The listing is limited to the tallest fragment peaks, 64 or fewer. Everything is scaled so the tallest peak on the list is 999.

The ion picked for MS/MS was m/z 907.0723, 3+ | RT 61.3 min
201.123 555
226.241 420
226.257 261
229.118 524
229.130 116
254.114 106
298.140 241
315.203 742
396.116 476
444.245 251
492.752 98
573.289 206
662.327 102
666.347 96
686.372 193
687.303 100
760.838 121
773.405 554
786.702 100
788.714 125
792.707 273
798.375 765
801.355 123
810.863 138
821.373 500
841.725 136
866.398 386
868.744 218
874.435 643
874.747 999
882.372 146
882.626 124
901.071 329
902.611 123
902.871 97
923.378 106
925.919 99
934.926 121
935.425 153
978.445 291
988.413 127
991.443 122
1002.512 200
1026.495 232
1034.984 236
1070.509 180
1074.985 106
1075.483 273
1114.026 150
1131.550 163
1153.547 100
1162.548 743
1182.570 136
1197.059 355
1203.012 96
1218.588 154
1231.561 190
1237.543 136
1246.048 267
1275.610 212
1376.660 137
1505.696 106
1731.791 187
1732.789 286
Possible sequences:
* VES(+79.97)PSALSHPEETGSEQTSLEEPAK, 99%
Mods: phosphorylation on S3 | Elemental formula: C110H176N29O49P | Monoisotopic mass: 2718.1909 Da | Explained intensity: 58% | Bonds covered: 20 of 24 | Observed mass: 2718.195 Da
Assigned peaks:
201.123 a2+
229.118 b2+
298.140 b3-H3PO4+
315.203 y3+
396.116 b3+
444.245 y4+
492.752 y9-H2O++
573.289 y5+
666.347 b7-H3PO4+
686.372 y6+
773.405 y7+
866.398 y16++
901.071 prec-H2O+++
923.378 b17++
925.919 y17-H2O++
934.926 y17++
935.425 y17++ M+1
978.445 y18++
988.413 b9+
1002.512 y9+
1034.984 y19++
1070.509 y20++
1114.026 y21++
1131.550 y10+
1153.547 y22-H2O++
1162.548 y22++
1197.059 y23-H3PO4++
1203.012 b22++
1218.588 y11+
1237.543 y23-NH3++
1246.048 y23++
1275.610 y12+
1376.660 y13+
1505.696 y14+
1731.791 y16+
1732.789 y16+ M+1

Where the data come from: Species sampled: Arabidopsis thaliana. Recorded for this sample: strain: Col-0; genotype: wild type; material: root; treatment: abscisic acid (ABA); dose: 50 µM; time: 0 min; extract: phosphopeptide enrichment (HAMMOC). The protease used was trypsin. The instrument was Q Exactive, and the fragmentation method was HCD.